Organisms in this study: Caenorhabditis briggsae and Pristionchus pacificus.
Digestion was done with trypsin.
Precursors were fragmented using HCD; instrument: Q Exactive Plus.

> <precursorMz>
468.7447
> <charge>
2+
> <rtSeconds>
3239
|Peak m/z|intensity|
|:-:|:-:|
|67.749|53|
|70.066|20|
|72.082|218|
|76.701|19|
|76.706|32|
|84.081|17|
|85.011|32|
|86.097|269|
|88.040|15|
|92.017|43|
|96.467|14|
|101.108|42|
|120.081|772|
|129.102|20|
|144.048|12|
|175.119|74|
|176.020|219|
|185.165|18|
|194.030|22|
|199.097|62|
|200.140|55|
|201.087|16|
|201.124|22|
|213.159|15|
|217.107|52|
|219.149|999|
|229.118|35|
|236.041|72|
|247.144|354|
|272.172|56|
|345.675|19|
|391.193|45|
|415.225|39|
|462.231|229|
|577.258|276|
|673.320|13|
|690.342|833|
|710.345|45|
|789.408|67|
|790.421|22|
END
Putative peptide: FVLDASER, 99%
Theoretical neutral mass: 935.4712 Da
Bond coverage: 6 of 7
Species: Pristionchus pacificus
Residues the ladder does not order: S6-E7
Peak assignments: 72.082 imm V; 86.097 imm L/I; 88.040 imm D; 120.081 imm F; 175.119 y1; 185.165 internal VL-CO; 201.124 internal LD-CO; 213.159 internal VL; 219.149 a2; 229.118 internal LD; 247.144 b2; 345.675 y6^2; 391.193 y3; 462.231 y4; 577.258 y5; 673.320 y6-NH3; 690.342 y6; 789.408 y7